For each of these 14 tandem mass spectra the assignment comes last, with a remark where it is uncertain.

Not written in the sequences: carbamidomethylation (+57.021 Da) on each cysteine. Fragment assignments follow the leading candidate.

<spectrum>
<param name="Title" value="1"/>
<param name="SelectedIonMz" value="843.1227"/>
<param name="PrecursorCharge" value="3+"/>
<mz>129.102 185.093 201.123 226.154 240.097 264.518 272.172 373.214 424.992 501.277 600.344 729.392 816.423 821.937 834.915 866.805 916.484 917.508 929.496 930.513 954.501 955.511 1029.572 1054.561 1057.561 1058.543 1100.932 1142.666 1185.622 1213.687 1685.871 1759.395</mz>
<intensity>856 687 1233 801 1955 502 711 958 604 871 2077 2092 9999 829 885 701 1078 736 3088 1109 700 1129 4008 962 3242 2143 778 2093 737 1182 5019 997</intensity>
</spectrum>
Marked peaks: 272.172 y2; 373.214 y3; 501.277 y4; 600.344 y5; 729.392 y6; 816.423 y7; 929.496 y8; 1057.561 y9; 1185.622 y10; 916.484 b9; 1029.572 b10; 1142.666 b11; 1213.687 b12; 955.511 b18-H2O²⁺; 201.123 internal LS
Putative peptide: KLPTSNFGALLAEQQLSEVQTPR
Estimated confidence: 99%
Error: +0.8 ppm
Stretches of unproven order: K1-A9, P22-R23

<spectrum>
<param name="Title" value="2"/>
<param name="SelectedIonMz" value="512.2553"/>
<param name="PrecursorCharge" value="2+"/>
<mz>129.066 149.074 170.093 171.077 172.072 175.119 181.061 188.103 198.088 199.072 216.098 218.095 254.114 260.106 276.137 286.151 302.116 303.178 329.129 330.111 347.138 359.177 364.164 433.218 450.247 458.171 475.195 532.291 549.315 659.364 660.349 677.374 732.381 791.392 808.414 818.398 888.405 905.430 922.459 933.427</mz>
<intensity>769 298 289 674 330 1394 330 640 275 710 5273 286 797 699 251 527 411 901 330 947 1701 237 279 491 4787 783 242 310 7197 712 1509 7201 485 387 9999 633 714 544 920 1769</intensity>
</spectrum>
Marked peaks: 175.119 y1; 303.178 y2; 450.247 y3; 549.315 y4; 677.374 y5; 808.414 y6; 922.459 y7; 216.098 b2; 347.138 b3; 475.195 b4; 286.151 y2-NH3; 433.218 y3-NH3; 532.291 y4-NH3; 660.349 y5-NH3; 791.392 y6-NH3; 905.430 y7-NH3; 198.088 b2-H2O; 199.072 b2-NH3; 329.129 b3-H2O; 330.111 b3-NH3; 458.171 b4-NH3; 188.103 a2; 260.106 internal MQ; 276.137 internal FQ; 359.177 internal MQV
Putative peptide: TNMQVFQR
Estimated confidence: 99%
Error: -0.7 ppm
Stretches of unproven order: none

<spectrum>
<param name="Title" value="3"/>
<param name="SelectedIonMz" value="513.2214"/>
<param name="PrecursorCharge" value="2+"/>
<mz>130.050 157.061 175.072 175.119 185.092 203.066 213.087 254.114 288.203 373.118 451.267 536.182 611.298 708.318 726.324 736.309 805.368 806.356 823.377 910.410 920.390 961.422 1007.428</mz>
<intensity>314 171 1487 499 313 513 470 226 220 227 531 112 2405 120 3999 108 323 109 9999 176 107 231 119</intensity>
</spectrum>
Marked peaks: 175.119 y1; 288.203 y2; 451.267 y3; 611.298 y4; 726.324 y5; 823.377 y6; 910.410 y7; 203.066 b2; 708.318 y5-H2O; 805.368 y6-H2O; 806.356 y6-NH3; 175.072 a2; 185.092 internal SP; 213.087 internal PD; 373.118 internal PDC; 536.182 internal PDCY
Putative peptide: DSPDCYLR
Estimated confidence: 99%
Error: -0.1 ppm
Stretches of unproven order: none

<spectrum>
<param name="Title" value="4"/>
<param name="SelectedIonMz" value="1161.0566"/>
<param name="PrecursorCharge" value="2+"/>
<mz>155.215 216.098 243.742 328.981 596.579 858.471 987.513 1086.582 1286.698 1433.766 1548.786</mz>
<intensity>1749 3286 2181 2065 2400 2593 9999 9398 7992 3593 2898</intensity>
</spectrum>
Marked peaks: 858.471 y7; 987.513 y8; 1086.582 y9; 1286.698 y11; 1433.766 y12; 216.098 b2
Putative peptide: NTSQNNDNFSLVEQEELIAR
Estimated confidence: 90%
Error: +2.4 ppm
Stretches of unproven order: N1-T2, S3-N8, S10-L11, Q14-R20

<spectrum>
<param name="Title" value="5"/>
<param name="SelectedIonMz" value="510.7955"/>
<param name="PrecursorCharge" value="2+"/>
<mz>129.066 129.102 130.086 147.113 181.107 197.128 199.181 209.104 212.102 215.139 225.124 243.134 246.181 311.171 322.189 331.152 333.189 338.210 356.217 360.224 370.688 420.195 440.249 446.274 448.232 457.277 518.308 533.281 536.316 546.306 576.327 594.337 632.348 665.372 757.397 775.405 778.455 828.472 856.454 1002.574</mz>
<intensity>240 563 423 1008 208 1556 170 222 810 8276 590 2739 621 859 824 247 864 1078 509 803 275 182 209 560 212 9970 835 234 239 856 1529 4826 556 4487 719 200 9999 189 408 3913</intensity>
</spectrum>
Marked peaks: 147.113 y1; 246.181 y2; 360.224 y3; 457.277 y4; 594.337 y5; 665.372 y6; 333.189 y6²⁺; 778.455 y7; 446.274 y8²⁺; 243.134 b2; 356.217 b3; 775.405 b7; 129.102 y1-H2O; 130.086 y1-NH3; 440.249 y4-NH3; 225.124 b2-H2O; 338.210 b3-H2O; 546.306 b5-H2O; 757.397 b7-H2O; 215.139 a2; 181.107 internal AH-CO; 209.104 internal AH; 212.102 internal PN; 311.171 internal PNV; 322.189 internal LAH; 448.232 internal HPNV
Putative peptide: EILAHPNVK
Estimated confidence: 99%
Error: +0.1 ppm
Stretches of unproven order: none

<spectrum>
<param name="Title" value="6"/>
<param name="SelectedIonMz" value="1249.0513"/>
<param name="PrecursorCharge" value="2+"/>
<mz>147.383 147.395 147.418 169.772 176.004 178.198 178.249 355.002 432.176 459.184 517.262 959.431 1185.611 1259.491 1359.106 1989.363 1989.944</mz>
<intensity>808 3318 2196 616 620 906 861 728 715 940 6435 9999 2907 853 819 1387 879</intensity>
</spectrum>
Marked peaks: 517.262 y5; 959.431 y9; 459.184 b4
Putative peptide: TNNELNSNSSYSNLPESEPESGK
Estimated confidence: 60%

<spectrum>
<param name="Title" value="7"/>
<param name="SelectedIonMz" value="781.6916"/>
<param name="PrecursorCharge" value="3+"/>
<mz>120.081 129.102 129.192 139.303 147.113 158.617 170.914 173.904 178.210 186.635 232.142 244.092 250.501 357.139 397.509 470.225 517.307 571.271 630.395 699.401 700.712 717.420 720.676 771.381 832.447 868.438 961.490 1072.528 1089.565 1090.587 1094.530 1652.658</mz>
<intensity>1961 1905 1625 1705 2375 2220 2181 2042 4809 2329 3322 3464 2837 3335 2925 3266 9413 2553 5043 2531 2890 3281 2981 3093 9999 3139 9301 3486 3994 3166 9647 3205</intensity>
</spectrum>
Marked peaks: 232.142 y2; 517.307 y5; 630.395 y6; 717.420 y7; 832.447 y8; 961.490 y9; 1089.565 y10; 699.401 y7-H2O; 1072.528 y10-NH3
Putative peptide: MSQSGITEGMTMQEDSLATIGR
Estimated confidence: 90%
Error: -1.0 ppm
Stretches of unproven order: M1-M12, A18-I20, G21-R22

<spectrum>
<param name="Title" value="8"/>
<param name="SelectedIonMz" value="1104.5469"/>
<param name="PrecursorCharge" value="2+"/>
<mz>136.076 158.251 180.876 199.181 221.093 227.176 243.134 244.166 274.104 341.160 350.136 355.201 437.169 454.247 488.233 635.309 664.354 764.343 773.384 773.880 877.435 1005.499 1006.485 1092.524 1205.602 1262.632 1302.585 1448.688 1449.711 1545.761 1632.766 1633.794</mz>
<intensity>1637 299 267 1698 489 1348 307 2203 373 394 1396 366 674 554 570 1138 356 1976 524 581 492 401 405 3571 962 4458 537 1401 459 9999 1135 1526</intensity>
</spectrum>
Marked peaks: 244.166 y2; 488.233 y4; 635.309 y5; 764.343 y6; 877.435 y7; 1005.499 y8; 1092.524 y9; 1205.602 y10; 1262.632 y11; 1448.688 y12; 1545.761 y13; 773.384 y13²⁺; 1632.766 y14; 227.176 b2; 355.201 y3-H2O; 199.181 a2; 221.093 internal YG; 243.134 internal IE; 274.104 internal GES; 341.160 internal PWG; 350.136 internal YGE; 437.169 internal YGES; 454.247 internal PWGL; 136.076 immonium Y; 773.880 y13²⁺ iso1
Putative peptide: LLYGESPWGLSQIEFDEPK
Estimated confidence: 99%
Error: +0.3 ppm
Stretches of unproven order: Y3-E5, D16-E17, P18-K19

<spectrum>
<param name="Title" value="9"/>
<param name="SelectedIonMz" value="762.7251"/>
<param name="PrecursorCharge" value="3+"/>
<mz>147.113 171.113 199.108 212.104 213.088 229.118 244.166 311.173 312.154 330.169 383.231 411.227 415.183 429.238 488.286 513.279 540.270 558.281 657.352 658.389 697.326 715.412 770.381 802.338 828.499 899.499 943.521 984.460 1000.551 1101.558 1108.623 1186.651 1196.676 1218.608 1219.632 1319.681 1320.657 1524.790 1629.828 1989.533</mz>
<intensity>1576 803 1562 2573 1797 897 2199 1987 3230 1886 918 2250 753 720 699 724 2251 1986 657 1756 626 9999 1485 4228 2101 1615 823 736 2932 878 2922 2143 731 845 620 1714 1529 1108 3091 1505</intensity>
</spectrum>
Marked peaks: 147.113 y1; 1629.828 y15; 229.118 b2; 429.238 b4; 657.352 b6; 658.389 y7-NH3; 943.521 y9-NH3; 1000.551 y10-NH3; 411.227 b4-H2O
Putative peptide: LDSLIDNAYTYGREGISTAVK
Estimated confidence: 60%

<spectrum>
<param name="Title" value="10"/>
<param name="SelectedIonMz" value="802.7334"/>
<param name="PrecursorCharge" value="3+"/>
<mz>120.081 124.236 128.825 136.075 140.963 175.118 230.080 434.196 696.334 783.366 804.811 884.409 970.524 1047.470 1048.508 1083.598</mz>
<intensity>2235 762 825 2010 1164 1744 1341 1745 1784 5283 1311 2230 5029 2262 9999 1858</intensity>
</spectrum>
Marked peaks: 175.118 y1; 434.196 y4; 696.334 y6; 783.366 y7; 884.409 y8; 1047.470 y9; 970.524 b8; 1083.598 b9; 120.081 immonium F; 136.075 immonium Y
Putative peptide: KLQELQTELFEYTSYVGSDR
Estimated confidence: 90%
Error: +1.4 ppm
Stretches of unproven order: K1-E8, F10-E11, Y15-V16, G17-D19

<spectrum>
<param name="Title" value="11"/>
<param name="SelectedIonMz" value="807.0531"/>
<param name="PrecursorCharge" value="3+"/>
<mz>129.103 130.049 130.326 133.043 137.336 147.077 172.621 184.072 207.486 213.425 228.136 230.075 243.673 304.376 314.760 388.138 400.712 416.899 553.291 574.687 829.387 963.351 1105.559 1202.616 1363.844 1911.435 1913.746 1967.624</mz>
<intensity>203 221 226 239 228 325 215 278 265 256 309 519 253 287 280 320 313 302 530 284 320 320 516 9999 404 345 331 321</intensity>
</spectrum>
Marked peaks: 1105.559 y9; 553.291 y9²⁺; 1202.616 y10; 230.075 b2; 129.103 y1-H2O; 228.136 internal VQ; 388.138 internal EEE; 133.043 immonium C(cam)
Putative peptide: NDCTLEEELLPPAYREDVQK
Estimated confidence: 60%

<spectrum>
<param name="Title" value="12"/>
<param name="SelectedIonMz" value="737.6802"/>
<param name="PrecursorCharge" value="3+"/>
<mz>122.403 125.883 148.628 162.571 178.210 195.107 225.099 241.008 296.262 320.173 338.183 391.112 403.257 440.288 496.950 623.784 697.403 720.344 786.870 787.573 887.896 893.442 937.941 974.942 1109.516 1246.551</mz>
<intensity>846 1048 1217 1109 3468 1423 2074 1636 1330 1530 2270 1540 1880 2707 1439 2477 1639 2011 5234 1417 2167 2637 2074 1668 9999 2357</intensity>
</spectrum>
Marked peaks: 893.442 y8; 1109.516 y10; 1246.551 y11; 623.784 y11²⁺; 786.870 y14²⁺; 887.896 y16²⁺; 338.183 b3; 320.173 b3-H2O; 225.099 internal SH
Putative peptide: ISHVSDPTQHSESDNTISTR
Estimated confidence: 90%
Error: -0.5 ppm
Stretches of unproven order: I1-H3, S5-D6, P7-Q9, S11-E12, S13-R20

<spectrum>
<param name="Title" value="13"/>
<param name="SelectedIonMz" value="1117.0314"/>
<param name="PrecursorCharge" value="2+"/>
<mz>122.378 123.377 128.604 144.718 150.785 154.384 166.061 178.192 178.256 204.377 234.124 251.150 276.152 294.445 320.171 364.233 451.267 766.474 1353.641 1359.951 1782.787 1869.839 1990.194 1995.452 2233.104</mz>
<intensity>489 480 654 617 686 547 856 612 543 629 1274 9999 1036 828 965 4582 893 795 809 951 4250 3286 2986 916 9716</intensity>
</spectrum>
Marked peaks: 276.152 y2; 1353.641 y11; 1782.787 y15; 1869.839 y16; 251.150 b2; 364.233 b3; 451.267 b4
Putative peptide: LHISPSNMSNQNTQEYLEK
Estimated confidence: 90%
Error: +0.1 ppm
Stretches of unproven order: L1-H2, P5-M8, S9-L17, E18-K19

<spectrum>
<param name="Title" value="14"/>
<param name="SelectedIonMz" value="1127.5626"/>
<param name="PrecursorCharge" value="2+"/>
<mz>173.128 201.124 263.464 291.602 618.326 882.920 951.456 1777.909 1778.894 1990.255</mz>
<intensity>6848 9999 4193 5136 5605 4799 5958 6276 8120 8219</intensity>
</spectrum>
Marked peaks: 618.326 y5; 951.456 y8; 1777.909 y15; 201.124 b2; 173.128 a2
Putative peptide: TVFEPLNQNLFFADGDIWK
Estimated confidence: 60%

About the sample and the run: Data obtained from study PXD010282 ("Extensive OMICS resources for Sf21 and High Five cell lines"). Species listed for the study: Spodoptera frugiperda and Trichoplusia ni. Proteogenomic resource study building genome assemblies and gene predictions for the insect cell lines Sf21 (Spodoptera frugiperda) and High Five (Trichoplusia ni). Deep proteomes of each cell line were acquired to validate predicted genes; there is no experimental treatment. Protease: trypsin. The software merged each recognised isotope cluster into one peak at charge 1.